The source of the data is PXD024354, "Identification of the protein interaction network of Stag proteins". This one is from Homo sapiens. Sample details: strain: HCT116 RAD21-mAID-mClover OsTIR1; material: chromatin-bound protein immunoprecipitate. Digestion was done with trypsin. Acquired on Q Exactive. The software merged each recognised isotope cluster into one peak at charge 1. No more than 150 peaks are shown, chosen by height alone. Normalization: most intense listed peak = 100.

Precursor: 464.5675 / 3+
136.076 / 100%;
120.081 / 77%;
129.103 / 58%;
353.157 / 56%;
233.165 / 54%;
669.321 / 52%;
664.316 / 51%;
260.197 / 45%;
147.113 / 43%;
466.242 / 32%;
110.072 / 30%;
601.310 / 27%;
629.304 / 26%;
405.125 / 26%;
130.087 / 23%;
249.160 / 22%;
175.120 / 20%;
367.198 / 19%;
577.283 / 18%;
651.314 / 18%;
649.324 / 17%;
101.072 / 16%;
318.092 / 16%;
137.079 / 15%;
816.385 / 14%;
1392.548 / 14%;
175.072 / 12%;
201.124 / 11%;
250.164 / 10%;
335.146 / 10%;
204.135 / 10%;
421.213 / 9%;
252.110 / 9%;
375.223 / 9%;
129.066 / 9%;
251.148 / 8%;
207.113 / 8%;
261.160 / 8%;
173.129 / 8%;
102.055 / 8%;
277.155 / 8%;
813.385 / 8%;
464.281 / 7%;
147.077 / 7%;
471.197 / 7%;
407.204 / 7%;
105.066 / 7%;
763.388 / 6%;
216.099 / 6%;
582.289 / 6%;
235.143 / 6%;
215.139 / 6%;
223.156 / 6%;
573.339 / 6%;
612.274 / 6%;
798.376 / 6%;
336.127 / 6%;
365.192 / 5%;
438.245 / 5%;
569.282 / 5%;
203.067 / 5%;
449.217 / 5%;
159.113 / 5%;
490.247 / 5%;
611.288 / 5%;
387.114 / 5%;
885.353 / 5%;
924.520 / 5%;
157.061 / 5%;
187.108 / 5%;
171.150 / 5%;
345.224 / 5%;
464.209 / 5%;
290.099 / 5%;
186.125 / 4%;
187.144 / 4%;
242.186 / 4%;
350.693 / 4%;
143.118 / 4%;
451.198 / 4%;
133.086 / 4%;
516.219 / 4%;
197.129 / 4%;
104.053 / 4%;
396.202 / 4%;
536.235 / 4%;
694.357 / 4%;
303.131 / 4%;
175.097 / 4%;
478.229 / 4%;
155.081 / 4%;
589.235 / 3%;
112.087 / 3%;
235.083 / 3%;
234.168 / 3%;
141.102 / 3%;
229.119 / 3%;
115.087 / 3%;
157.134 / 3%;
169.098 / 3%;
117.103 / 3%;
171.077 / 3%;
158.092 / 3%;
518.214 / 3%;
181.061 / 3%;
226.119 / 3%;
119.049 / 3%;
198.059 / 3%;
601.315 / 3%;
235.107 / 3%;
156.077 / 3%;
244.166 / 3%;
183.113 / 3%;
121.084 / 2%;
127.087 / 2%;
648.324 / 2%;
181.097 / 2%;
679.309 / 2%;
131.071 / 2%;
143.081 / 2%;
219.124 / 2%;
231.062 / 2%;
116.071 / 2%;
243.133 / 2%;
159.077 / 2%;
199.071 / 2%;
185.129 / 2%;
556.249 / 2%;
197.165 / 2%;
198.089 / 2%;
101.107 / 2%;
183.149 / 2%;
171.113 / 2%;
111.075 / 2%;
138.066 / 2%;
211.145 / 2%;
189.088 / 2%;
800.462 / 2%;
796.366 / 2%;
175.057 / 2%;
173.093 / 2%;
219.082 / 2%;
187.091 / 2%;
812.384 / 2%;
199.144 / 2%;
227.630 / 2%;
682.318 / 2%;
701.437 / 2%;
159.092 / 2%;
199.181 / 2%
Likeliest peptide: TNHIYVSSDDIK
ID confidence: 90%
Monoisotopic mass: 1390.6729 Da
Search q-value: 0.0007
Protein: Pre-mRNA-processing-splicing factor 8 (PRPF8, Q6P2Q9)
Taxon: Homo sapiens
Observed mass: 1390.681 Da
Residues whose order the peaks leave open: T1-N2
Fragment annotation:
imm K: 101.107
imm H: 110.072
imm H iso1: 111.075
y1-18: 129.103
y1-17: 130.087
imm Y: 136.076
imm Y iso1: 137.079
y1: 147.113
b2-18: 198.089
b2-17: 199.071
b2: 216.099
y2-18: 242.186
y2: 260.197
int SSD: 290.099
int SDD: 318.092
b3-18: 335.146
b3-17: 336.127
b3: 353.157
int NHI: 365.192
y3: 375.223
int SSDD: 405.125
a4: 438.245
b4-17: 449.217
b4: 466.242
y4: 490.247
y5: 577.283
a5: 601.310
b5-18: 611.288
b5-17: 612.274
b5: 629.304
y6: 664.316
y7: 763.388
b7-17: 798.376